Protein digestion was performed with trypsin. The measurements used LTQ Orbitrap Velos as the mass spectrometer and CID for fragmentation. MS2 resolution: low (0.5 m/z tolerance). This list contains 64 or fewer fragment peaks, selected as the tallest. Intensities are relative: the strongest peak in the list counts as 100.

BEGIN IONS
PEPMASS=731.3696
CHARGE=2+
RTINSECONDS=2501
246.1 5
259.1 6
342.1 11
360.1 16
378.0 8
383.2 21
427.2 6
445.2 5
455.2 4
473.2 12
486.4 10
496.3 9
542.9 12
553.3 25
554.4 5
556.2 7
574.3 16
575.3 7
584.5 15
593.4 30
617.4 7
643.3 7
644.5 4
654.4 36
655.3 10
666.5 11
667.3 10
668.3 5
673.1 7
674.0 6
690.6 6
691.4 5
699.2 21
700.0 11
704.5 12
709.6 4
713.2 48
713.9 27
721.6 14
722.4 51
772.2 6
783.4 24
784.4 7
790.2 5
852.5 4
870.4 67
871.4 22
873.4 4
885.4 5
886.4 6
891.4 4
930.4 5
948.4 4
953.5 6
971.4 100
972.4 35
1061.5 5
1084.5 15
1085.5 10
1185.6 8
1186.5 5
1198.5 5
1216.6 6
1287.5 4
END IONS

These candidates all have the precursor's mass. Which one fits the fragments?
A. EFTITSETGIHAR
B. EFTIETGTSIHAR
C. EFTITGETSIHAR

A, which is EFTITSETGIHAR.

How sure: confident, 99%
Marked peaks:
mz,ion
246.1,y2
259.1,b2-H2O
360.1,b3-H2O
378.0,b3
383.2,y3
473.2,b4-H2O
486.4,y9++
496.3,y4
542.9,y10++
553.3,y5
554.4,y5 13C
574.3,b5-H2O
575.3,b5-H2O 13C
584.5,y11-H2O++
593.4,y11++
654.4,y6
655.3,y6 13C
722.4,parent-H2O++
783.4,y7
784.4,y7 13C
790.2,b7-H2O
852.5,y8-H2O
870.4,y8
871.4,y8 13C
891.4,b8-H2O
948.4,b9-H2O
953.5,y9-H2O
971.4,y9
972.4,y9 13C
1061.5,b10-H2O
1084.5,y10
1085.5,y10 13C
1185.6,y11
1186.5,y11 13C
1198.5,b11-H2O
1216.6,b11
1287.5,b12